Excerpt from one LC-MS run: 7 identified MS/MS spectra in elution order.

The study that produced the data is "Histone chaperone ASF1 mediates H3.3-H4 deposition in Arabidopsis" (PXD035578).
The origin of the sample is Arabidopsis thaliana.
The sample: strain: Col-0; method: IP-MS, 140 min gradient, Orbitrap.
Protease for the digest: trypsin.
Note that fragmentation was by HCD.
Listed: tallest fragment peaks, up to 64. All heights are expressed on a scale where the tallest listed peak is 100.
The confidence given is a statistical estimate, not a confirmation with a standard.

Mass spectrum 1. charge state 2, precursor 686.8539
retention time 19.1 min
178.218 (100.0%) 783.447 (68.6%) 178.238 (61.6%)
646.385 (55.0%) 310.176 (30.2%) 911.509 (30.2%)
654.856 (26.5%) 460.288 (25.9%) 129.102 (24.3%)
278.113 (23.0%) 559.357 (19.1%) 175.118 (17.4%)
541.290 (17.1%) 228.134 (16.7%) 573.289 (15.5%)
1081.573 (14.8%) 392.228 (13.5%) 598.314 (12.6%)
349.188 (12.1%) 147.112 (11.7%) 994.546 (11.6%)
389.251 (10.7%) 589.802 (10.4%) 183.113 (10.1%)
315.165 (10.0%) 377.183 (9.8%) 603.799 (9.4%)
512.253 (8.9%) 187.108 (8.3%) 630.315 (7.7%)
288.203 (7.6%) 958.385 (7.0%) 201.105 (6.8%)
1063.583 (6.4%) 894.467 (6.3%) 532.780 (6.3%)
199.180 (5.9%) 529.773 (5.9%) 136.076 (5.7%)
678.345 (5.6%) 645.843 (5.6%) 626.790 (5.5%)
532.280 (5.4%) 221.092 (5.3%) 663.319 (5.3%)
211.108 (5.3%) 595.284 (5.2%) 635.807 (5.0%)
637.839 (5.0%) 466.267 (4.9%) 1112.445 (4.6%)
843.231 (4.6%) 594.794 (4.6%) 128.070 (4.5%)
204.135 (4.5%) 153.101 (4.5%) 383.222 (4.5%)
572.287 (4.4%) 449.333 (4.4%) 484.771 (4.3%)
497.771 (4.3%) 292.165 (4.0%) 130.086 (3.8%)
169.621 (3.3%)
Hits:
1. LNSM[+15.9949]QHSVATLR, near certain
Molecular formula: C56H97N19O19S; Bond coverage: 11 of 11; Precursor neutral mass: 1371.693 Da
Peak annotations:
178.218 (100.0%)(?) 783.447 (68.6%)(y7) 178.238 (61.6%)(?)
646.385 (55.0%)(y6) 310.176 (30.2%)(?) 911.509 (30.2%)(y8)
654.856 (26.5%)(p-CH4SO(2+)) 460.288 (25.9%)(y4) 129.102 (24.3%)(?)
278.113 (23.0%)(?) 559.357 (19.1%)(y5) 175.118 (17.4%)(y1)
541.290 (17.1%)(y10-CH4SO(2+)) 228.134 (16.7%)(b2) 573.289 (15.5%)(y10(2+))
1081.573 (14.8%)(y10-CH4SO) 392.228 (13.5%)(y7(2+)) 598.314 (12.6%)(y11-CH4SO(2+))
349.188 (12.1%)(?) 147.112 (11.7%)(?) 994.546 (11.6%)(y9-CH4SO)
389.251 (10.7%)(y3) 589.802 (10.4%)(?) 183.113 (10.1%)(?)
315.165 (10.0%)(b3) 377.183 (9.8%)(?) 603.799 (9.4%)(?)
512.253 (8.9%)(?) 187.108 (8.3%)(?) 630.315 (7.7%)(y11(2+))
288.203 (7.6%)(y2) 958.385 (7.0%)(?) 201.105 (6.8%)(?)
1063.583 (6.4%)(?) 894.467 (6.3%)(y8-NH3) 532.780 (6.3%)(?)
199.180 (5.9%)(?) 529.773 (5.9%)(y9(2+)) 136.076 (5.7%)(?)
678.345 (5.6%)(p-NH3(2+)) 645.843 (5.6%)(?) 626.790 (5.5%)(?)
532.280 (5.4%)(?) 221.092 (5.3%)(?) 663.319 (5.3%)(b6-CH4SO)
211.108 (5.3%)(b2-NH3) 595.284 (5.2%)(?) 635.807 (5.0%)(?)
637.839 (5.0%)(?) 466.267 (4.9%)(?) 1112.445 (4.6%)(?)
843.231 (4.6%)(?) 594.794 (4.6%)(?) 128.070 (4.5%)(?)
204.135 (4.5%)(?) 153.101 (4.5%)(?) 383.222 (4.5%)(y7-H2O(2+))
572.287 (4.4%)(?) 449.333 (4.4%)(?) 484.771 (4.3%)(?)
497.771 (4.3%)(?) 292.165 (4.0%)(?) 130.086 (3.8%)(?)
169.621 (3.3%)(?)

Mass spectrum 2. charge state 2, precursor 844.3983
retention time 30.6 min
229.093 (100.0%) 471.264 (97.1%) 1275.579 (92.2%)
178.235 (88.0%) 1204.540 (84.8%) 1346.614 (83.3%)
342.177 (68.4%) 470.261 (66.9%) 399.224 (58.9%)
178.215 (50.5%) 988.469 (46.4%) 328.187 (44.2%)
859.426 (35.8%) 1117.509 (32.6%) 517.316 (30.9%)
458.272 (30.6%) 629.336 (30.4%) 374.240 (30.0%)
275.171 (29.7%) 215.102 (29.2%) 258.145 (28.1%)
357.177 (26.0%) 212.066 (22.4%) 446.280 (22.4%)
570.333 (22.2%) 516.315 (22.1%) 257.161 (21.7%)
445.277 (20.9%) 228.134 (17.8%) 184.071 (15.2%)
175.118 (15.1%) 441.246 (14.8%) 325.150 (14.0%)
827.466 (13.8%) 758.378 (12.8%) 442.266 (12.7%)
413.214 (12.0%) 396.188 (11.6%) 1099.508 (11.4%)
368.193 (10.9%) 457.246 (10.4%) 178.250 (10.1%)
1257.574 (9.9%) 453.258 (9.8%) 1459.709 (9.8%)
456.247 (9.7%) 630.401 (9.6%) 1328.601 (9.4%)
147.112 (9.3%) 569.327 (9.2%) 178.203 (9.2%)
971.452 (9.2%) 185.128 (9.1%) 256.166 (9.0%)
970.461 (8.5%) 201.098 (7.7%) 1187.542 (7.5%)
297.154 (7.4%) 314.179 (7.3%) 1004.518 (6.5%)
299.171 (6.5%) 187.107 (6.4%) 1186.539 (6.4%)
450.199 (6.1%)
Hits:
1. NNLAASEETEGNPSVR, near certain
Molecular formula: C67H110N22O29; Bond coverage: 11 of 15; Precursor neutral mass: 1686.782 Da
Peak annotations:
229.093 (100.0%)(b2) 471.264 (97.1%)(?) 1275.579 (92.2%)(y12)
178.235 (88.0%)(?) 1204.540 (84.8%)(y11) 1346.614 (83.3%)(y13)
342.177 (68.4%)(b3) 470.261 (66.9%)(?) 399.224 (58.9%)(?)
178.215 (50.5%)(?) 988.469 (46.4%)(y9) 328.187 (44.2%)(?)
859.426 (35.8%)(y8) 1117.509 (32.6%)(y10) 517.316 (30.9%)(?)
458.272 (30.6%)(y4) 629.336 (30.4%)(y6) 374.240 (30.0%)(?)
275.171 (29.7%)(?) 215.102 (29.2%)(?) 258.145 (28.1%)(?)
357.177 (26.0%)(?) 212.066 (22.4%)(b2-NH3) 446.280 (22.4%)(?)
570.333 (22.2%)(?) 516.315 (22.1%)(?) 257.161 (21.7%)(y2-NH3)
445.277 (20.9%)(?) 228.134 (17.8%)(int(NL)) 184.071 (15.2%)(?)
175.118 (15.1%)(y1) 441.246 (14.8%)(y4-NH3) 325.150 (14.0%)(b3-NH3)
827.466 (13.8%)(?) 758.378 (12.8%)(y7) 442.266 (12.7%)(?)
413.214 (12.0%)(b4) 396.188 (11.6%)(b4-NH3) 1099.508 (11.4%)(y10-H2O)
368.193 (10.9%)(?) 457.246 (10.4%)(?) 178.250 (10.1%)(?)
1257.574 (9.9%)(y12-H2O) 453.258 (9.8%)(?) 1459.709 (9.8%)(y14)
456.247 (9.7%)(?) 630.401 (9.6%)(?) 1328.601 (9.4%)(y13-H2O)
147.112 (9.3%)(?) 569.327 (9.2%)(?) 178.203 (9.2%)(?)
971.452 (9.2%)(?) 185.128 (9.1%)(int(LA)) 256.166 (9.0%)(int(LAA))
970.461 (8.5%)(y9-H2O) 201.098 (7.7%)(a2) 1187.542 (7.5%)(y11-H2O iso1)
297.154 (7.4%)(?) 314.179 (7.3%)(a3) 1004.518 (6.5%)(?)
299.171 (6.5%)(int(NLA)) 187.107 (6.4%)(int(SV)) 1186.539 (6.4%)(y11-H2O)
450.199 (6.1%)(?)

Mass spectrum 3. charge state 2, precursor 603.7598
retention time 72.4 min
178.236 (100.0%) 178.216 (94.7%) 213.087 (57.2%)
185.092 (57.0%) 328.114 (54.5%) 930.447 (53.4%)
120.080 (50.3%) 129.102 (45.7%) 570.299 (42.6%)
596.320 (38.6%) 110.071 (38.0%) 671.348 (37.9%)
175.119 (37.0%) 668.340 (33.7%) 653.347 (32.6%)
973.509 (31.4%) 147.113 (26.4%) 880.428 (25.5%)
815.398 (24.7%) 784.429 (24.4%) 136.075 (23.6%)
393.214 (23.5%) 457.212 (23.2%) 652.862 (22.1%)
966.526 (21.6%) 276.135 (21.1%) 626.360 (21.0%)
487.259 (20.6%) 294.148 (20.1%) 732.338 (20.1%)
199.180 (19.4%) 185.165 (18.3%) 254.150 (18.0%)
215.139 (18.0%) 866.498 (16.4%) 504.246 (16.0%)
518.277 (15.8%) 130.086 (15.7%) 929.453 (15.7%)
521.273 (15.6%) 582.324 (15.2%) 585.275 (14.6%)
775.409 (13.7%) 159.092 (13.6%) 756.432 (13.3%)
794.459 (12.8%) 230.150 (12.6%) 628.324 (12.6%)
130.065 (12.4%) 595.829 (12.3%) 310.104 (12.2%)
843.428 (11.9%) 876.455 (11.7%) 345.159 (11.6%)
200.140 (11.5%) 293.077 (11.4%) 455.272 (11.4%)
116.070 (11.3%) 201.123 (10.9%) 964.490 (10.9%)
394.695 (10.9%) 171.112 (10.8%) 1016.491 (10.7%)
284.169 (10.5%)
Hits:
1. DPDFFQYM[+15.9949]K, near certain
Molecular formula: C56H75N11O17S; Bond coverage: 7 of 8; Precursor neutral mass: 1205.505 Da
Peak annotations:
178.236 (100.0%)(?) 178.216 (94.7%)(?) 213.087 (57.2%)(b2)
185.092 (57.0%)(a2) 328.114 (54.5%)(b3) 930.447 (53.4%)(?)
120.080 (50.3%)(F immonium) 129.102 (45.7%)(y1-H2O) 570.299 (42.6%)(?)
596.320 (38.6%)(?) 110.071 (38.0%)(?) 671.348 (37.9%)(?)
175.119 (37.0%)(?) 668.340 (33.7%)(y5-CH4SO) 653.347 (32.6%)(?)
973.509 (31.4%)(?) 147.113 (26.4%)(y1) 880.428 (25.5%)(?)
815.398 (24.7%)(?) 784.429 (24.4%)(?) 136.075 (23.6%)(Y immonium)
393.214 (23.5%)(y3-CH4SO) 457.212 (23.2%)(y3) 652.862 (22.1%)(?)
966.526 (21.6%)(?) 276.135 (21.1%)(?) 626.360 (21.0%)(?)
487.259 (20.6%)(?) 294.148 (20.1%)(y2) 732.338 (20.1%)(y5)
199.180 (19.4%)(?) 185.165 (18.3%)(?) 254.150 (18.0%)(?)
215.139 (18.0%)(?) 866.498 (16.4%)(?) 504.246 (16.0%)(?)
518.277 (15.8%)(?) 130.086 (15.7%)(y1-NH3) 929.453 (15.7%)(?)
521.273 (15.6%)(y4-CH4SO) 582.324 (15.2%)(?) 585.275 (14.6%)(y4)
775.409 (13.7%)(?) 159.092 (13.6%)(?) 756.432 (13.3%)(?)
794.459 (12.8%)(?) 230.150 (12.6%)(y2-CH4SO) 628.324 (12.6%)(?)
130.065 (12.4%)(?) 595.829 (12.3%)(?) 310.104 (12.2%)(b3-H2O)
843.428 (11.9%)(?) 876.455 (11.7%)(?) 345.159 (11.6%)(?)
200.140 (11.5%)(?) 293.077 (11.4%)(?) 455.272 (11.4%)(?)
116.070 (11.3%)(?) 201.123 (10.9%)(?) 964.490 (10.9%)(?)
394.695 (10.9%)(?) 171.112 (10.8%)(?) 1016.491 (10.7%)(?)
284.169 (10.5%)(?)

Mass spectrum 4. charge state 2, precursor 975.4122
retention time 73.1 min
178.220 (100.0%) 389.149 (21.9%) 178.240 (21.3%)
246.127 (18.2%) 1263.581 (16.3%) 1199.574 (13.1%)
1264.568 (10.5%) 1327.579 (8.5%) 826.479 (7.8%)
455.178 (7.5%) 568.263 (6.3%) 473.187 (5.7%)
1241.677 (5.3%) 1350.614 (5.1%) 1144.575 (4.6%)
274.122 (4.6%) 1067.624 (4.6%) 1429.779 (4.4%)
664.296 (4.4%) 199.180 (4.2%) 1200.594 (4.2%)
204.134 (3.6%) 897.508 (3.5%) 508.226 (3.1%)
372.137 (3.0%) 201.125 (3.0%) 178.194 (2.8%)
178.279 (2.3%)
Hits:
1. C[+57.0215]LDFSPGSGFM[+15.9949]AM[+15.9949]GNAAGK, very likely
Molecular formula: C81H124N22O28S3; Bond coverage: 4 of 18; Precursor neutral mass: 1948.810 Da
Peak annotations:
178.220 (100.0%)(?) 389.149 (21.9%)(b3) 178.240 (21.3%)(?)
246.127 (18.2%)(a2) 1263.581 (16.3%)(y14-CH4SO) 1199.574 (13.1%)(?)
1264.568 (10.5%)(?) 1327.579 (8.5%)(y14) 826.479 (7.8%)(?)
455.178 (7.5%)(?) 568.263 (6.3%)(?) 473.187 (5.7%)(?)
1241.677 (5.3%)(?) 1350.614 (5.1%)(y15-CH4SO) 1144.575 (4.6%)(?)
274.122 (4.6%)(b2) 1067.624 (4.6%)(?) 1429.779 (4.4%)(?)
664.296 (4.4%)(?) 199.180 (4.2%)(?) 1200.594 (4.2%)(?)
204.134 (3.6%)(y2) 897.508 (3.5%)(?) 508.226 (3.1%)(?)
372.137 (3.0%)(?) 201.125 (3.0%)(?) 178.194 (2.8%)(?)
178.279 (2.3%)(?)

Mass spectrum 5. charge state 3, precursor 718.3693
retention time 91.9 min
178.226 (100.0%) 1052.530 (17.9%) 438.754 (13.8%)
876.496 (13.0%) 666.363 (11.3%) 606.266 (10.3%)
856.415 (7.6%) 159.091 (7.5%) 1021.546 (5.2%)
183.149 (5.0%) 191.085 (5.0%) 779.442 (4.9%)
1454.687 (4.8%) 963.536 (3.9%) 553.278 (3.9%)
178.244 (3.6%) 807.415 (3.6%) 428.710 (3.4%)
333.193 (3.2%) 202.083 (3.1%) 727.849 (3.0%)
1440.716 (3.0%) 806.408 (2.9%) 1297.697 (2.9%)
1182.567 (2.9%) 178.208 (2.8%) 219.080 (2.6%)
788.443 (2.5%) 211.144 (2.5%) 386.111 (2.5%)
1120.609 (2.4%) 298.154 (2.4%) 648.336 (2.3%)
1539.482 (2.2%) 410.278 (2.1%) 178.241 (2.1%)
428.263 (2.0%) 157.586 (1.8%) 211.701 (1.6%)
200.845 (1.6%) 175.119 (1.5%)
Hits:
1. KWITGISWEPVHLSSPC[+57.0215]R, very likely
Molecular formula: C98H149N27O26S; Bond coverage: 6 of 17; Precursor neutral mass: 2152.086 Da
Peak annotations:
178.226 (100.0%)(?) 1052.530 (17.9%)(y9) 438.754 (13.8%)(?)
876.496 (13.0%)(?) 666.363 (11.3%)(?) 606.266 (10.3%)(y5)
856.415 (7.6%)(y7) 159.091 (7.5%)(W immonium) 1021.546 (5.2%)(?)
183.149 (5.0%)(?) 191.085 (5.0%)(?) 779.442 (4.9%)(?)
1454.687 (4.8%)(y12) 963.536 (3.9%)(?) 553.278 (3.9%)(?)
178.244 (3.6%)(?) 807.415 (3.6%)(?) 428.710 (3.4%)(y7(2+))
333.193 (3.2%)(?) 202.083 (3.1%)(?) 727.849 (3.0%)(y12(2+))
1440.716 (3.0%)(?) 806.408 (2.9%)(?) 1297.697 (2.9%)(b11)
1182.567 (2.9%)(?) 178.208 (2.8%)(?) 219.080 (2.6%)(?)
788.443 (2.5%)(?) 211.144 (2.5%)(?) 386.111 (2.5%)(?)
1120.609 (2.4%)(?) 298.154 (2.4%)(b2-NH3) 648.336 (2.3%)(?)
1539.482 (2.2%)(?) 410.278 (2.1%)(?) 178.241 (2.1%)(?)
428.263 (2.0%)(b3) 157.586 (1.8%)(?) 211.701 (1.6%)(?)
200.845 (1.6%)(?) 175.119 (1.5%)(y1)

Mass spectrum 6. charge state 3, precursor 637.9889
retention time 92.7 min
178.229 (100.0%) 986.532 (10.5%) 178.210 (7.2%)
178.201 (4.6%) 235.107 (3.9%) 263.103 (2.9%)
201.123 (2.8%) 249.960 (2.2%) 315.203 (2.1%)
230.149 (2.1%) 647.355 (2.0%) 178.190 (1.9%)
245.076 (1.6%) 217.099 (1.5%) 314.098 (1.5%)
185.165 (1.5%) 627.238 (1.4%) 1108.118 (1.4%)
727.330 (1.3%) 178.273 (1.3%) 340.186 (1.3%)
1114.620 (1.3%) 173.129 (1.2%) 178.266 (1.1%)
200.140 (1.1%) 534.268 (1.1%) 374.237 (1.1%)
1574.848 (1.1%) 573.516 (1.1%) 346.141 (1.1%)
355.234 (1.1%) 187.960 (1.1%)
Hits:
1. FDESFATKPLELC[+57.0215]NLK, very likely
Molecular formula: C86H134N20O27S; Bond coverage: 6 of 15; Precursor neutral mass: 1910.945 Da
Peak annotations:
178.229 (100.0%)(?) 986.532 (10.5%)(y8) 178.210 (7.2%)(?)
178.201 (4.6%)(?) 235.107 (3.9%)(a2) 263.103 (2.9%)(b2)
201.123 (2.8%)(?) 249.960 (2.2%)(?) 315.203 (2.1%)(?)
230.149 (2.1%)(?) 647.355 (2.0%)(y5) 178.190 (1.9%)(?)
245.076 (1.6%)(?) 217.099 (1.5%)(?) 314.098 (1.5%)(?)
185.165 (1.5%)(?) 627.238 (1.4%)(?) 1108.118 (1.4%)(?)
727.330 (1.3%)(?) 178.273 (1.3%)(?) 340.186 (1.3%)(?)
1114.620 (1.3%)(y9) 173.129 (1.2%)(?) 178.266 (1.1%)(?)
200.140 (1.1%)(?) 534.268 (1.1%)(y4) 374.237 (1.1%)(y3)
1574.848 (1.1%)(?) 573.516 (1.1%)(?) 346.141 (1.1%)(?)
355.234 (1.1%)(?) 187.960 (1.1%)(?)

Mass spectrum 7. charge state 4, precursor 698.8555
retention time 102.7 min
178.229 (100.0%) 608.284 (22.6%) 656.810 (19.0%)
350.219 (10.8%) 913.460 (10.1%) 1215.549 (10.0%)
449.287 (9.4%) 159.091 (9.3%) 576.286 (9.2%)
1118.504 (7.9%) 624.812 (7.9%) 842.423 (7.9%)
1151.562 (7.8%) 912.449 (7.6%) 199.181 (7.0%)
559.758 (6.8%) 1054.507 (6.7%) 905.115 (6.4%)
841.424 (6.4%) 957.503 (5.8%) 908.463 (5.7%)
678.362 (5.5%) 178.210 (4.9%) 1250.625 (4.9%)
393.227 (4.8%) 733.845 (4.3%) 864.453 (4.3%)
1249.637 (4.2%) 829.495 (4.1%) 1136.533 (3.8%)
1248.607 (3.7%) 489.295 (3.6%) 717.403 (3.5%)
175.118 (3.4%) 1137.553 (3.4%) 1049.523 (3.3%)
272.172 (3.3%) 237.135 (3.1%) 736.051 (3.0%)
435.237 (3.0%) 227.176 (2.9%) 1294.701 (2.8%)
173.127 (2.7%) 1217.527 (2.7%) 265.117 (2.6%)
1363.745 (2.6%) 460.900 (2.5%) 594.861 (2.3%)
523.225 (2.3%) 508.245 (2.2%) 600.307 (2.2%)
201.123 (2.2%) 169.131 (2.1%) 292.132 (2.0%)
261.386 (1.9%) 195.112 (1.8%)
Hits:
1. LVHVPSLTVFSNWPPPNSTM[+15.9949]HYPR, very likely
Molecular formula: C129H190N34O34S; Bond coverage: 8 of 23; Precursor neutral mass: 2791.393 Da
Peak annotations:
178.229 (100.0%)(?) 608.284 (22.6%)(y10(2+)) 656.810 (19.0%)(y11(2+))
350.219 (10.8%)(b3) 913.460 (10.1%)(?) 1215.549 (10.0%)(y10)
449.287 (9.4%)(b4) 159.091 (9.3%)(W immonium) 576.286 (9.2%)(y10-CH4SO(2+))
1118.504 (7.9%)(y9) 624.812 (7.9%)(y11-CH4SO(2+)) 842.423 (7.9%)(?)
1151.562 (7.8%)(y10-CH4SO) 912.449 (7.6%)(?) 199.181 (7.0%)(?)
559.758 (6.8%)(y9(2+)) 1054.507 (6.7%)(y9-CH4SO) 905.115 (6.4%)(?)
841.424 (6.4%)(?) 957.503 (5.8%)(?) 908.463 (5.7%)(?)
678.362 (5.5%)(?) 178.210 (4.9%)(?) 1250.625 (4.9%)(?)
393.227 (4.8%)(?) 733.845 (4.3%)(?) 864.453 (4.3%)(?)
1249.637 (4.2%)(?) 829.495 (4.1%)(b8-H2O) 1136.533 (3.8%)(?)
1248.607 (3.7%)(y11-CH4SO) 489.295 (3.6%)(?) 717.403 (3.5%)(?)
175.118 (3.4%)(y1) 1137.553 (3.4%)(?) 1049.523 (3.3%)(?)
272.172 (3.3%)(y2) 237.135 (3.1%)(?) 736.051 (3.0%)(?)
435.237 (3.0%)(y3) 227.176 (2.9%)(?) 1294.701 (2.8%)(?)
173.127 (2.7%)(?) 1217.527 (2.7%)(?) 265.117 (2.6%)(?)
1363.745 (2.6%)(?) 460.900 (2.5%)(?) 594.861 (2.3%)(?)
523.225 (2.3%)(?) 508.245 (2.2%)(?) 600.307 (2.2%)(?)
201.123 (2.2%)(?) 169.131 (2.1%)(?) 292.132 (2.0%)(?)
261.386 (1.9%)(?) 195.112 (1.8%)(?)